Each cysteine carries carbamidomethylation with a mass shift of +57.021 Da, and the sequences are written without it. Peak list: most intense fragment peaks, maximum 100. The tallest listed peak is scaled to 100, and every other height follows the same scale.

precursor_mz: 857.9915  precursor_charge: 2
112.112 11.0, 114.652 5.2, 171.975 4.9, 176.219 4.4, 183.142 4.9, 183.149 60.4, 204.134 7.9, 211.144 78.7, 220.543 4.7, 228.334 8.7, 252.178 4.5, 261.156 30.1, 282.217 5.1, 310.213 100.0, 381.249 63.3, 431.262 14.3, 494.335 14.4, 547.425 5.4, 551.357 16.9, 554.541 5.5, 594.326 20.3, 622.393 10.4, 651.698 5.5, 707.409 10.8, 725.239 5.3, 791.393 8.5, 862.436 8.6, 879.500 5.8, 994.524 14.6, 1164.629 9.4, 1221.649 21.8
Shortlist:
#1 [+26.0157]-ALVALGAVDTALYAVGGK [highly likely]
Modified residues: an acetaldehyde adduct on the N-terminus
Error: +1.1 ppm
Bonds covered: 13 of 17
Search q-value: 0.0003
Neutral mass: 1713.968 Da
Assignments:
- b3, 310.213
- b2, 211.144
- b4, 381.249
- a2, 183.149
- y3, 261.156
- y13, 1221.649
- y6, 594.326
- b6, 551.357
- y10, 994.524
- b5, 494.335
- y5, 431.262
- y7, 707.409
- b7, 622.393
- y12, 1164.629
- y2, 204.134
- y9, 879.500
- a3, 282.217

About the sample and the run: Digestion protease: trypsin. Mass spectrometer: Q Exactive.